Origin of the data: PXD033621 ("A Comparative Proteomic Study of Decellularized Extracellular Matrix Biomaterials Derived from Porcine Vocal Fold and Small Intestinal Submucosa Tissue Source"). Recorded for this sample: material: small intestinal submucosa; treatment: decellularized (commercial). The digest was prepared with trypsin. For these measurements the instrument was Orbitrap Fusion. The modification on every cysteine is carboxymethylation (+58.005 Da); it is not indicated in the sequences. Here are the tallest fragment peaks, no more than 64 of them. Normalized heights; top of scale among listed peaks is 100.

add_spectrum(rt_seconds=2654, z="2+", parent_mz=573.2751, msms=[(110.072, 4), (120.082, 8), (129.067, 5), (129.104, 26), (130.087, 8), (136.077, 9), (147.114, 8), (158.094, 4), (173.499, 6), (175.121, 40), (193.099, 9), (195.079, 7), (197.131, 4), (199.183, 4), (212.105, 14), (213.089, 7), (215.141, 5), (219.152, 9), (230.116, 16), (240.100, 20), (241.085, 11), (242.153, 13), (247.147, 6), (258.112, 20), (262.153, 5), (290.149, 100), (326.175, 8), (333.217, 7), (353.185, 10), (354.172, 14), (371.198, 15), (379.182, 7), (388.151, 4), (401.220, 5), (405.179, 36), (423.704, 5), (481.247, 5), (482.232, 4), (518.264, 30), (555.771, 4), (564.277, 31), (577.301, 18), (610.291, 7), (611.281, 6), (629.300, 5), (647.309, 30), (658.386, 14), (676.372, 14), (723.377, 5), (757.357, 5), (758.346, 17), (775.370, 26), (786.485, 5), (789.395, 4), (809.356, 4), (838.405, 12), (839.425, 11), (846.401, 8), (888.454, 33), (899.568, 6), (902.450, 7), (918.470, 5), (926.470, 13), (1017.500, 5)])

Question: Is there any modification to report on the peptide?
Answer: Yes (deamidation on N7).

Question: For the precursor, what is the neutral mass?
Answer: First m/z − 1.00728, then × 2: 1144.536 Da.

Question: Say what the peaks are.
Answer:
| m/z | ion |
|---|---|
| 158.094 | y1-NH3 |
| 175.121 | y1 |
| 230.116 | a2 |
| 240.100 | b2-H2O |
| 241.085 | b2-NH3 |
| 242.153 | internal-LQ |
| 258.112 | b2 |
| 290.149 | y2 |
| 353.185 | b3-H2O |
| 354.172 | b3-NH3 |
| 371.198 | b3 |
| 379.182 | y6-H2O 2+ |
| 388.151 | y3-NH3 |
| 405.179 | y3 |
| 481.247 | b4-H2O |
| 482.232 | b4-NH3 |
| 518.264 | y4 |
| 564.277 | precursor-H2O 2+ |
| 610.291 | b5-H2O |
| 611.281 | b5-NH3 |
| 629.300 | y5-H2O |
| 647.309 | y5 |
| 723.377 | b6-H2O |
| 757.357 | y6-H2O |
| 758.346 | y6-NH3 |
| 775.370 | y6 |
| 838.405 | b7-H2O |
| 888.454 | y7 |
| 1017.500 | y8 |

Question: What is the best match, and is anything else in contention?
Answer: QELQELN[+0.9840]DR (confident)

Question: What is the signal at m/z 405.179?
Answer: Ion y3 is the peak at m/z 405.179: the last 3 residues (NDR), charge 1+.

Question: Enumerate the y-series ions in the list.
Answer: y1, y2, y3, y4, y5, y6, y7 and y8.

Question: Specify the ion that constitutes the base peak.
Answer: m/z 290.149 corresponds to y2, i.e. the last 2 residues (DR), charge 1+.

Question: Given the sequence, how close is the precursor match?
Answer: The calculated m/z is 573.2753, so the error is -0.3 ppm.